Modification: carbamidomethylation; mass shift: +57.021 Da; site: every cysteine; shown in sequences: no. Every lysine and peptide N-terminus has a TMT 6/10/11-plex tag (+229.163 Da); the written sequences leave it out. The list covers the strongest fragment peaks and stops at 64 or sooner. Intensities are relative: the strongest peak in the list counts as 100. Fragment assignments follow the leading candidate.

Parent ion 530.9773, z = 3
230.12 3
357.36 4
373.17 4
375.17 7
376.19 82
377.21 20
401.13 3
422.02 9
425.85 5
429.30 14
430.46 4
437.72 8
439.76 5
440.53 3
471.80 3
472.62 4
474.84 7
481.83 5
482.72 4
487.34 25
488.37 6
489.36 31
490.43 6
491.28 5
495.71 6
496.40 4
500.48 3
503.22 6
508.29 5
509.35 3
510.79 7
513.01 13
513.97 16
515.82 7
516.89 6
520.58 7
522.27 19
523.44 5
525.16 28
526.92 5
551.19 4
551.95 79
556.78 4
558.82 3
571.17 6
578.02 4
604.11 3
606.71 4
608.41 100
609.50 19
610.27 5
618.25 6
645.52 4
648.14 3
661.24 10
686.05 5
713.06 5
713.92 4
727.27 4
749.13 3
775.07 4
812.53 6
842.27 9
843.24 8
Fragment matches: 376.19: y1 +K; 489.36: y2 +L; 842.27: b5; 422.02: b5++; 551.95: b7++ +ME; 608.41: b8++ +L; 487.34: b2 or b6++; 525.16: prec-H2O+++; 377.21: y1 iso1; 490.43: y2 iso1
Likeliest peptide: EQIIEMELK
P(correct): 75%
Competing matches: DLIAEAMEIK, probability 15%
More than one sequence is compatible with the scan.
Precursor neutral mass: 1589.910 Da

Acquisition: Organism: Mus musculus. Proteins were subjected to digestion with trypsin. The fragmentation method was CID. Expect fragment mass errors of up to 0.5 m/z.